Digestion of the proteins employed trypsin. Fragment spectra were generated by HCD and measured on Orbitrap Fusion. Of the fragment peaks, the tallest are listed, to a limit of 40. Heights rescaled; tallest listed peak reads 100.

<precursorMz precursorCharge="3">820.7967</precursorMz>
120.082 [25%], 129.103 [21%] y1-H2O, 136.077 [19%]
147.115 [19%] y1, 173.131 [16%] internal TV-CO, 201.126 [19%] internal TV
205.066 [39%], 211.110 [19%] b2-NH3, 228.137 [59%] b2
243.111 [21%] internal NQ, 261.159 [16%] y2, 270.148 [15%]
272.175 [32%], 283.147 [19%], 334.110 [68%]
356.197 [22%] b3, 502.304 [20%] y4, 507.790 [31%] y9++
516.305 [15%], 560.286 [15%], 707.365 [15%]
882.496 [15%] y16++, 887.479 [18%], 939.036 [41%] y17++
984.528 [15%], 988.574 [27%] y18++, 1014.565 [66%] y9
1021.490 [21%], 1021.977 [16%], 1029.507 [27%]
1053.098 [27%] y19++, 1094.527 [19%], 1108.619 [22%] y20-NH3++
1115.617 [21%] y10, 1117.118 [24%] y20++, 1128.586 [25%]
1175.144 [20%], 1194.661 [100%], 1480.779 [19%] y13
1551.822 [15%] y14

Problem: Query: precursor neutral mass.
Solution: 2459.368 Da. Working: subtract the proton mass 1.00728 from the m/z, then multiply by 3.

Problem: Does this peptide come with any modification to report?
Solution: No, none.

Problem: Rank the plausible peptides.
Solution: INQEVIIVAHDLTPSQTVQLNK
Posterior probability: 99%
Other possibilities: n/a

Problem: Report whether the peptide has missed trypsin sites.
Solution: No.

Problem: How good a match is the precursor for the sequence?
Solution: The calculated value is m/z 820.7867, and the resulting error is +12.1 ppm.

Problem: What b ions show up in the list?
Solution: b2 and b3.

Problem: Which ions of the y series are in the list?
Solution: y1, y2, y4, y9, y10, y13, y14, y16, y17, y18, y19 and y20.